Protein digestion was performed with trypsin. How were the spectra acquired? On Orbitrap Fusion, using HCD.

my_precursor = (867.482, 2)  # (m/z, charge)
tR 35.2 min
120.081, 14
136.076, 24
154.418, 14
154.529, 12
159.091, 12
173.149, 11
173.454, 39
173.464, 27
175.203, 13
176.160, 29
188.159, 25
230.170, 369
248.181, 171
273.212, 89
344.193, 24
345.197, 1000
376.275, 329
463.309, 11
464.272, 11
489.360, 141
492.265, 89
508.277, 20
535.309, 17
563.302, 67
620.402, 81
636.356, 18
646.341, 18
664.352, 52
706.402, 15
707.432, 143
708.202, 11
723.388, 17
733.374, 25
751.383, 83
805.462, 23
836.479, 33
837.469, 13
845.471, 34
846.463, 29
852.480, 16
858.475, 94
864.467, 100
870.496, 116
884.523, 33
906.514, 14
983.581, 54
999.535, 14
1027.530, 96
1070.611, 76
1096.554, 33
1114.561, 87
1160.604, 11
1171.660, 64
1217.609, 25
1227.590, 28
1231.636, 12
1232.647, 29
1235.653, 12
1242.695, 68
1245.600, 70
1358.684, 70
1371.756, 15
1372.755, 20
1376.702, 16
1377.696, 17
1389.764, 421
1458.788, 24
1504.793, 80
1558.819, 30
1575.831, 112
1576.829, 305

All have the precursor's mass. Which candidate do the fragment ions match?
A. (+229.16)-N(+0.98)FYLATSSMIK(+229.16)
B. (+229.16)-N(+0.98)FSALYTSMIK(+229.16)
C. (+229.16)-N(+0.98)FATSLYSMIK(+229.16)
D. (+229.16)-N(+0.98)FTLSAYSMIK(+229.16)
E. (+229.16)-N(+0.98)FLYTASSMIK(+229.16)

Pick C, (+229.16)-N(+0.98)FATSLYSMIK(+229.16). Totals of matched b and y ions: 12 for A, 12 for B, 20 for C, 15 for D and 12 for E.

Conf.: high
Marked peaks:
mz,ion
120.081,imm(F)
136.076,imm(Y)
230.170,intact tag
345.197,b1
376.275,y1
464.272,a2
489.360,y2
492.265,b2
535.309,a3
563.302,b3
620.402,y3
636.356,a4
646.341,b4-H2O
664.352,b4
707.432,y4
723.388,a5
733.374,b5-H2O
751.383,b5
846.463,b6-H2O
852.480,y5-H2O
858.475,precursor-H2O²⁺
864.467,b6
870.496,y5
983.581,y6
999.535,a7
1027.530,b7
1070.611,y7
1096.554,b8-H2O
1114.561,b8
1171.660,y8
1217.609,a9
1227.590,b9-H2O
1242.695,y9
1245.600,b9
1358.684,b10
1371.756,y10-H2O
1372.755,y10-H2O iso1
1389.764,y10